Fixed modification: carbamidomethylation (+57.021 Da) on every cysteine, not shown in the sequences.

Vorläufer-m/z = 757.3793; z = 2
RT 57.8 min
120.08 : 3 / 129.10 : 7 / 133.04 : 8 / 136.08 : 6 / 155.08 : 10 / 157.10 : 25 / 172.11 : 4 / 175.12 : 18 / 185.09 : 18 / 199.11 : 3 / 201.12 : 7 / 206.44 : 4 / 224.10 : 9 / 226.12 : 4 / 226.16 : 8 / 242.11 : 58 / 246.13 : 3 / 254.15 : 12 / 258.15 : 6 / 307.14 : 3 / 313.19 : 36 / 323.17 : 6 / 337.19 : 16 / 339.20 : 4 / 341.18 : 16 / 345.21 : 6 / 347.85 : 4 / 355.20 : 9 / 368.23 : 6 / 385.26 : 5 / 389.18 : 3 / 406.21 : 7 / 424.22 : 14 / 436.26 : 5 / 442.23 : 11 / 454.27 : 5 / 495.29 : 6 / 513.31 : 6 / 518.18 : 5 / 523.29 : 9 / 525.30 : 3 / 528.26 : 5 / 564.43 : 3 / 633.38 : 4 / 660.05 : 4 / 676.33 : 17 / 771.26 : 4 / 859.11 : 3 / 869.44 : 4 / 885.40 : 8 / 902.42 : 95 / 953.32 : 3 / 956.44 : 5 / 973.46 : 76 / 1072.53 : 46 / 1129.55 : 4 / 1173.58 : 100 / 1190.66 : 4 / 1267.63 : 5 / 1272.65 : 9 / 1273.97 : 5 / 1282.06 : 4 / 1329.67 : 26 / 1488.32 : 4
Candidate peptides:
1. SPGVTVAPEMCPIR [very strong]
Molecular formula: C64H108N18O20S2 | Theoretical neutral mass: 1512.7429 Da | Organism: Homo sapiens | Observed mass: 1512.744 Da | Order not shown by the fragments: S1-P2, P8-E9, M10-C11, P12-I13
Interpreted peaks:
133.04: Imm-C(cam)
155.08: int. PG
157.10: a2
175.12: y1
185.09: b2
201.12: int. VT
224.10: b3-18
242.11: b3
254.15: int. PGV
258.15: int. GVT
313.19: a4
323.17: b4-18
341.18: b4
355.20: int. PGVT
368.23: y3-17
385.26: y3
424.22: b5-18
442.23: b5
518.18: int. PEMC
523.29: b6-18
525.30: int. PGVTVA
528.26: y4-17
676.33: y5
885.40: y7-17
902.42: y7
956.44: y8-17
973.46: y8
1072.53: y9
1173.58: y10
1272.65: y11
1329.67: y12

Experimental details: Source species: Homo sapiens. The sample: clinical group: histologically normal; time: adult; material: ovary; extract: SDS-PAGE gel protein fractionation; method: gel fractionation, LTQ Orbitrap Elite; fraction: 01. Fragmented using HCD.